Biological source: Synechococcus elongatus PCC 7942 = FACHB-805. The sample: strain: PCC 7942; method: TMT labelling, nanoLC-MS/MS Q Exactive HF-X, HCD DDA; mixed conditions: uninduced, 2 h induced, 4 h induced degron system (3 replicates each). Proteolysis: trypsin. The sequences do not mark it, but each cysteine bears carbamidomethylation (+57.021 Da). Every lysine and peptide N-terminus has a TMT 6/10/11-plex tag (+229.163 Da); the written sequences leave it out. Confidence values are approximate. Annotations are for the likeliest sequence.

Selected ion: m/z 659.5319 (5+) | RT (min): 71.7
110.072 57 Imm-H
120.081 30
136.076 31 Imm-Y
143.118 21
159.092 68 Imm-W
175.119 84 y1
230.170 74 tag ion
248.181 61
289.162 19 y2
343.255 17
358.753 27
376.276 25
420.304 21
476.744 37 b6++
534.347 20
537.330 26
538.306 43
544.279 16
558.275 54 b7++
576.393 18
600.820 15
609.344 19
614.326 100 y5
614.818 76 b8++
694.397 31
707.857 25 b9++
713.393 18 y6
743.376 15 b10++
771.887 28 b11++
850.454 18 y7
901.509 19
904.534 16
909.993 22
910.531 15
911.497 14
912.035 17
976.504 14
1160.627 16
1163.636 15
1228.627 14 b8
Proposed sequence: HRDNAEYLWAGLEDLGLTCHVPVENR
Match probability: 90%
Elemental formula: C141[13C]4H222N41[15N]O44S
Monoisotopic mass: 3292.6250 Da
Matched intensity: 57%
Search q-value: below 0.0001
Precursor neutral mass: 3292.623 Da
Residues whose order the peaks leave open: H1-E6, L12-C19, P22-E24